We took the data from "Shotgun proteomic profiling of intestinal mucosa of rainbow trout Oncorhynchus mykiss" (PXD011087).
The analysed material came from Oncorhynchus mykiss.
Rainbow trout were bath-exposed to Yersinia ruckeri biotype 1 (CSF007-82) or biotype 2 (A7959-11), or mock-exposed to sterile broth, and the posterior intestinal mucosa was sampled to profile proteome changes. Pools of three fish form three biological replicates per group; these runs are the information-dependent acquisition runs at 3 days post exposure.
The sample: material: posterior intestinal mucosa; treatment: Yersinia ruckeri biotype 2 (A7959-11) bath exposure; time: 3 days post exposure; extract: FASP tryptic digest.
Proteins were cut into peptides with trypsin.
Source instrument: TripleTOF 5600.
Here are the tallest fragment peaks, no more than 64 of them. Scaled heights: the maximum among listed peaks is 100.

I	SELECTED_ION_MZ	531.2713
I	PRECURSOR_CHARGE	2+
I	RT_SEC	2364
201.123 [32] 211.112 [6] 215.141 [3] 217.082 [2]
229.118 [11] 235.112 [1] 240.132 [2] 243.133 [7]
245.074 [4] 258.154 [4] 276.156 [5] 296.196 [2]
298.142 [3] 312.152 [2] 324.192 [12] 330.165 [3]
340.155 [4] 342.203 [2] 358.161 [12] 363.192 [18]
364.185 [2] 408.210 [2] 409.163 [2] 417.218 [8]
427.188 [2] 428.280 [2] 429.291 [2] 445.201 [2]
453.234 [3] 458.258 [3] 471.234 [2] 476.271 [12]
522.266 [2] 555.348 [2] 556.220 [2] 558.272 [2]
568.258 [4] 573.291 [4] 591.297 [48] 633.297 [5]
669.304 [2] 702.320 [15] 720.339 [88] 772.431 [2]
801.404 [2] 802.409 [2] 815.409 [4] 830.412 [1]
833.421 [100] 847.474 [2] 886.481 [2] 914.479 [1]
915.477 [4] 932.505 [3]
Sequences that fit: {"EVLEDLSEK": "almost certain, 99%"}
Monoisotopic mass: 1060.5288 Da
Error: -0.7 ppm
Matched intensity: 88%
Cleavages seen: 7 of 8
Measured neutral mass: 1060.528 Da
Fragment annotation: 276.156 -> y2, 363.192 -> y3, 476.271 -> y4, 591.297 -> y5, 720.339 -> y6, 833.421 -> y7, 417.218 -> y7++, 932.505 -> y8, 229.118 -> b2, 342.203 -> b3, 458.258 -> y4-H2O, 573.291 -> y5-H2O, 702.320 -> y6-H2O, 815.409 -> y7-H2O, 408.210 -> y7-H2O++, 914.479 -> y8-H2O, 915.477 -> y8-NH3, 211.112 -> b2-H2O, 324.192 -> b3-H2O, 453.234 -> b4-H2O, 568.258 -> b5-H2O, 201.123 -> a2, 522.266 -> prec-H2O++, 217.082 -> int(SE), 243.133 -> int(LE), 245.074 -> int(ED), 330.165 -> int(LSE), 358.161 -> int(LED)